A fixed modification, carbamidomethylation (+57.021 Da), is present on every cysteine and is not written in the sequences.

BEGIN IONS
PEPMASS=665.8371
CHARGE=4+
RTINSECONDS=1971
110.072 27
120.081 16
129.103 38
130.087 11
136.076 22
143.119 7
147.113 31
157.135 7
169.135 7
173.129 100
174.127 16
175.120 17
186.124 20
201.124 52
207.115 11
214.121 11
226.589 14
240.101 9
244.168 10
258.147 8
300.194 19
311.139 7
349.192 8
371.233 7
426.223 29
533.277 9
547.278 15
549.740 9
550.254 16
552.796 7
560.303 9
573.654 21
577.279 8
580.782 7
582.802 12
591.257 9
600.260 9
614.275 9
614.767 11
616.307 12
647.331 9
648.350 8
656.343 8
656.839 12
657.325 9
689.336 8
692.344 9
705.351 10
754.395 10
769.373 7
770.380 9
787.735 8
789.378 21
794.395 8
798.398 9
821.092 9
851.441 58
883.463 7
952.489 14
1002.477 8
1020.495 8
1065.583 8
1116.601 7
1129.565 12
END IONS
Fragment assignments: y1 at 147.113; y5 at 560.303; y6^2 at 349.192; y7 at 754.395; y8 at 851.441; y8^2 at 426.223; y9 at 952.489; y10 at 1065.583; y13^2 at 692.344; y22^3 at 787.735; b2 at 201.124; b3 at 300.194; b4 at 371.233; b10^2 at 547.278; b11^2 at 582.802; b15^2 at 798.398; y1-18 at 129.103; y1-17 at 130.087; y2-17 at 258.147; b15-18^2 at 789.378; a2 at 173.129; internal-PGHDAV at 577.279; imm H at 110.072; imm Y at 136.076
Peptide call: SLVAYHEVGHAICGTLTPGHDAVQK [99%]
Modifications: only the fixed ones
Calculated monoisotopic mass: 2659.3177 Da
Matched intensity: 57%
Bond coverage: 13 of 24
Observed mass: 2659.319 Da
Stretches of unproven order: S1-L2, Y5-H10, C13-T15, D21-Q24

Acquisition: The specimen is from Arabidopsis thaliana. Experimental condition: strain: Col-0; genotype: wild type; treatment: 15N metabolic labelling. Proteolysis: trypsin. Recorded with HCD fragmentation (instrument: Orbitrap Exploris 240).